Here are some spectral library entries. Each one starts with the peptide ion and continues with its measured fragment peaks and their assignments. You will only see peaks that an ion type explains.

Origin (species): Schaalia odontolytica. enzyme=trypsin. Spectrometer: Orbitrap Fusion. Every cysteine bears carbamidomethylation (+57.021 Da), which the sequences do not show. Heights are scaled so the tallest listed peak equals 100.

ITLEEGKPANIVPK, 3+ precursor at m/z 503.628
129.102	23	y1-H2O
147.113	8	y1
186.124	11	int. GK
187.144	48	a2
197.128	13	b2-H2O
215.139	36	b2
226.155	13	y2-H2O
243.133	11	int. LE
244.165	100	y2
283.139	4	int. PAN
297.155	4	int. EGK-H2O
310.211	6	b3-H2O
315.166	4	int. EGK
343.234	8	y3
344.182	5	int. TLE
372.174	3	int. LEE
396.223	17	int. PANI
462.290	3	y9^2
473.226	3	int. TLEE
495.292	26	int. PANIV
641.401	3	y6
738.450	92	y7
866.542	7	y8
1034.597	16	y10-H2O
1163.641	25	y11-H2O
1181.652	55	y11
1294.736	66	y12
1377.768	6	y13-H2O
1395.782	82	y13
Assignment confidence: high

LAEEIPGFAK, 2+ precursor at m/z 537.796
120.081	1	Imm-F
129.102	2	y1-H2O
147.113	1	y1
155.081	1	int. PG
157.133	23	a2
173.092	2	int. AE-CO
185.128	21	b2
201.087	4	int. AE
218.150	3	y2
231.097	1	int. EE-CO
241.081	2	int. EE-H2O
243.133	1	int. EI
259.092	5	int. EE
260.150	3	y5^2
302.149	5	int. PGF
314.170	5	b3
330.129	6	int. AEE
354.167	2	int. EEI-H2O
365.218	3	y3
372.176	2	int. EEI
373.186	8	int. PGFA
415.221	2	a4
422.239	3	y4
443.212	7	b4
519.292	100	y5
632.377	22	y6
743.405	3	y7-H2O
761.420	25	y7
872.452	12	y8-H2O
890.460	69	y8
943.481	2	y9-H2O
961.498	44	y9
Assignment confidence: high

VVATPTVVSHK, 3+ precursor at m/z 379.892
129.102	6	y1-H2O
130.086	4	y1-NH3
143.118	5	int. VA-CO
145.097	10	int. AT-CO
147.113	6	y1
171.113	21	int. VA
171.149	44	a2
173.092	9	int. AT
181.097	8	int. TP-H2O
199.108	11	int. TP
199.144	14	b2
225.098	16	int. SH
266.161	10	y2-H2O
270.181	5	b3
272.160	4	int. VAT
280.165	6	int. PTV-H2O
284.171	17	y2
298.176	5	int. PTV
306.154	3	int. VSH-H2O
324.167	5	int. VSH
371.199	29	y3
423.232	3	int. VVSH
452.258	10	y4-H2O
470.271	35	y4
484.274	3	int. PTVVS
652.377	14	y6-H2O
670.388	50	y6
749.429	19	y7-H2O
767.440	100	y7
850.482	5	y8-H2O
868.482	4	y8
921.514	5	y9-H2O
939.515	3	y9
Assignment confidence: high